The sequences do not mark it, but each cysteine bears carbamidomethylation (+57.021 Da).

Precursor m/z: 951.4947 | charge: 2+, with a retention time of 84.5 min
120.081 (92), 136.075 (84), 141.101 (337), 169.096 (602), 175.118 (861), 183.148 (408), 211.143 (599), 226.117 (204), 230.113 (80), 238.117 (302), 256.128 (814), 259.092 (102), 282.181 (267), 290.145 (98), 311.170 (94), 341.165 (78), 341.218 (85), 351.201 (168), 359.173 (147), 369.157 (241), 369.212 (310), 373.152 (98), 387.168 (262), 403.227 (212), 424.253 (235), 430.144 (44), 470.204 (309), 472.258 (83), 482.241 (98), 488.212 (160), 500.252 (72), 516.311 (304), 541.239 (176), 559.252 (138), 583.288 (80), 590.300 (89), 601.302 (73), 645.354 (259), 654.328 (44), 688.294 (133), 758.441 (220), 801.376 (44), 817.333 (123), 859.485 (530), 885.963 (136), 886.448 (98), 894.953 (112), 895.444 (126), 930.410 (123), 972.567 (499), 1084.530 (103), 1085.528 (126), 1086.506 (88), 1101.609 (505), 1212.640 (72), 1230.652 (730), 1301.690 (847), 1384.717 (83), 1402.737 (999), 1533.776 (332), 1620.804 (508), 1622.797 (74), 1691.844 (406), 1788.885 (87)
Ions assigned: y12 = 1402.737; y1 = 175.118; y11 = 1301.690; internal PAS = 256.128; y10 = 1230.652; internal PA = 169.096; b2 = 211.143; y7 = 859.485; y14 = 1620.804; y9 = 1101.609; y8 = 972.567; a2 = 183.148; y15 = 1691.844; internal PA-CO = 141.101; y13 = 1533.776; b4 = 369.212; y4 = 516.311; internal PAS-H2O = 238.117; b3 = 282.181; internal PASM = 387.168; y5 = 645.354; y6 = 758.441; y3 = 403.227; b4-H2O = 351.201; internal PASMT = 488.212; internal PASMTA = 559.252; y16^2+ = 894.953; internal EE = 259.092; y2 = 290.145; b5-H2O = 482.241; y16 = 1788.885; a4 = 341.218; a5 = 472.258; y12-H2O = 1384.717; b6-H2O = 583.288; b6 = 601.302; y10-H2O = 1212.640; b5 = 500.252; b8 = 801.376; b7-H2O = 654.328
First choice: IPASMTAEELTLEILDR [very strong]
PTMs: none; Molecular formula: C82H140N20O29S; Theoretical neutral mass: 1900.9816 Da; Mass error: -3.5 ppm; Matched intensity: 80%; Backbone bonds with an ion: 16 of 16; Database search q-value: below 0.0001; Source protein: Arf-GAP with Rho-GAP domain, ANK repeat and PH domain-containing protein 1 (Arap1, Q4LDD4); Position in protein: 1195-1211; Protein's organism: Mus musculus; Measured neutral mass: 1900.975 Da

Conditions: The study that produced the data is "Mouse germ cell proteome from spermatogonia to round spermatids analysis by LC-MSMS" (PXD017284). The biological material was derived from Mus musculus. Conditions of this sample: material: male germ cells; fraction: fraction 1. Enzyme: trypsin. Precursors were fragmented using HCD; instrument: Q Exactive HF.